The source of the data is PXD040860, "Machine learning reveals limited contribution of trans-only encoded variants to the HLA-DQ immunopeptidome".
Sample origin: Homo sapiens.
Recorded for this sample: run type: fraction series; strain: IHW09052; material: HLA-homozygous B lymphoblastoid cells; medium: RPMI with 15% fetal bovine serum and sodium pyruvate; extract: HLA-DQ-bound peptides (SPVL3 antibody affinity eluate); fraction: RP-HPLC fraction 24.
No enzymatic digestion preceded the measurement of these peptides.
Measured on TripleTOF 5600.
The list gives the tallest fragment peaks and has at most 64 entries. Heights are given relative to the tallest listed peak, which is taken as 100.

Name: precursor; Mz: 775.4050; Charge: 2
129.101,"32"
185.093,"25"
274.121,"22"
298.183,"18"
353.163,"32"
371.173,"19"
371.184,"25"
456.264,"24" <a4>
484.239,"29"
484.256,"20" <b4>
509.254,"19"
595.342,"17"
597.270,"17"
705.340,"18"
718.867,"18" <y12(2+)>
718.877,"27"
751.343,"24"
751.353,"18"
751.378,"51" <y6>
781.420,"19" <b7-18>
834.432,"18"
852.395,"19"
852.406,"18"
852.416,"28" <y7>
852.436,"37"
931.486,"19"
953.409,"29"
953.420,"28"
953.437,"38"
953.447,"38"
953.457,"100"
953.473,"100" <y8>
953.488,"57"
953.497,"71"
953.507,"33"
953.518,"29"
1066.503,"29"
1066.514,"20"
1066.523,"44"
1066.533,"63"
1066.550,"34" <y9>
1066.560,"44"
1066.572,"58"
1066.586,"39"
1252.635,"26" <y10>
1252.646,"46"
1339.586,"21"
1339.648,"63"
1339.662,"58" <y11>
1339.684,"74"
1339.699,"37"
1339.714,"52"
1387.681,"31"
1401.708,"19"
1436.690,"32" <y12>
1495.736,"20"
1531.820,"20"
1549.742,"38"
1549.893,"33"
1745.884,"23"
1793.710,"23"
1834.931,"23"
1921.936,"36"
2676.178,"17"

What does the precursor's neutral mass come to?
It comes to 1548.795 Da, via (m/z − 1.00728) × 2.

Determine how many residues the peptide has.
13 residues long.

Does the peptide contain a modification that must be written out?
Nope.

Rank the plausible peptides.
LPSWLTTGNYRIE
P(correct): 99%

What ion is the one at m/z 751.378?
The peak at m/z 751.378 belongs to y6, i.e. the last 6 residues (GNYRIE), charge 1+.

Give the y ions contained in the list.
y6, y7, y8, y9, y10, y11 and y12.

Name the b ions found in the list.
b4.